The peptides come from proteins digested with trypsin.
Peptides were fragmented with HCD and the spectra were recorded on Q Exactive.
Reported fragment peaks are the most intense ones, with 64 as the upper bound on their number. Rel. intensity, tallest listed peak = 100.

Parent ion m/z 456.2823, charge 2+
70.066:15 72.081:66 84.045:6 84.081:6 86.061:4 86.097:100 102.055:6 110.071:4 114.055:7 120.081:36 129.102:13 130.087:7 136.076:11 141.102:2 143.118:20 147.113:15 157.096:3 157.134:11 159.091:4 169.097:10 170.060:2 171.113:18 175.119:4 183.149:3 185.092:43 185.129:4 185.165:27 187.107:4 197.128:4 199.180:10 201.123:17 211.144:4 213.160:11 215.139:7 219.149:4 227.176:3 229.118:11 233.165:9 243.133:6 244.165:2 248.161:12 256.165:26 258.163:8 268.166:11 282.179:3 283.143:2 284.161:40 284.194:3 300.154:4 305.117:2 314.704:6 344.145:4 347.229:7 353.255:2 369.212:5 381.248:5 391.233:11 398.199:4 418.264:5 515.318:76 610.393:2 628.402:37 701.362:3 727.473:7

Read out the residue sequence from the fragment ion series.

The uncharged mass of the precursor at m/z 456.2823 (2+) is 910.550 Da.

y ladder from the C-terminus, baseline water + proton = 19.018:
y1 147.113: +128.095 = K
y2 248.161: +101.048 = T
y3 347.229: +99.068 = V
y4 418.264: +71.035 = A
y5 515.318: +97.054 = P
y6 628.402: +113.084 = L/I
y7 727.473: +99.071 = V
Going from the last y ion to the whole peptide (MH+): 184.08 = a gap consistent with P + S

With a proton (1.007) as the starting point, the b ladder from the N-terminus reads:
b1 114.055: +113.048 = A with the terminal +42.01
b2 185.092: +71.037 = A
b3 284.161: +99.069 = V

Result: (ac)-AAVIPAVTK, 910.549 Da (calculated). Telling L from I takes more than these masses.

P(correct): 99%
Interpreted peaks: [(86.097, "imm. L/I"), (515.318, "y5"), (72.081, "imm. V"), (185.092, "b2"), (284.161, "b3"), (628.402, "y6"), (185.165, "int VI-CO"), (256.165, "a3"), (143.118, "int AV-CO"), (171.113, "int AV"), (201.123, "y4-NH3 2+"), (70.066, "imm. P"), (147.113, "y1"), (129.102, "y1-H2O"), (248.161, "y2"), (268.166, "int PAV"), (213.160, "int VI"), (169.097, "int PA"), (258.163, "y5 2+"), (347.229, "y3"), (114.055, "b1"), (130.087, "y1-NH3"), (727.473, "y7"), (314.704, "y6 2+"), (84.081, "imm. K-NH3"), (369.212, "int PAVT"), (418.264, "y4"), (381.248, "int AVIP"), (211.144, "int IP"), (86.061, "a1"), (183.149, "int IP-CO"), (157.096, "a2"), (282.179, "int IPA"), (610.393, "y6-H2O"), (141.102, "int PA-CO")]